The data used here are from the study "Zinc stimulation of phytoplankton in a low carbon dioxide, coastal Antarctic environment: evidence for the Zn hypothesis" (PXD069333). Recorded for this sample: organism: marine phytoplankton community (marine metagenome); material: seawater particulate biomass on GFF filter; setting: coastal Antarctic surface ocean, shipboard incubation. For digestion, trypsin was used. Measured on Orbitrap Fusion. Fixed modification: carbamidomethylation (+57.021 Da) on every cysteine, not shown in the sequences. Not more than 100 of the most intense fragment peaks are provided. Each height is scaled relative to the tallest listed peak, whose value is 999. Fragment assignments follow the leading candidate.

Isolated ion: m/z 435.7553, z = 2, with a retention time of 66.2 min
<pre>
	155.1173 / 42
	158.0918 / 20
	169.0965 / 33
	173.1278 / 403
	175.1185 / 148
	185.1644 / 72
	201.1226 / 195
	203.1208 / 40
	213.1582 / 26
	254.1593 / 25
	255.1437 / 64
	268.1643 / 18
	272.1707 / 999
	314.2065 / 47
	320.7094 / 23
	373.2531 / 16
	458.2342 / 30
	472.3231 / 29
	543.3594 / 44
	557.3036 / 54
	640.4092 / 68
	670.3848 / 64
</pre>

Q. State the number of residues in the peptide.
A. It has 8 residues.

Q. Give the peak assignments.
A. 175.12 -> y1, 272.17 -> y2, 458.23 -> y4, 557.30 -> y5, 670.38 -> y6, 201.12 -> b2, 314.21 -> b3, 158.09 -> y1-NH3, 254.16 -> y2-H2O, 255.14 -> y2-NH3, 173.13 -> a2, 185.16 -> internal IV-CO, 213.16 -> internal IV

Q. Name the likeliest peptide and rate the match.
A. SLIVADPR [firm, 99%]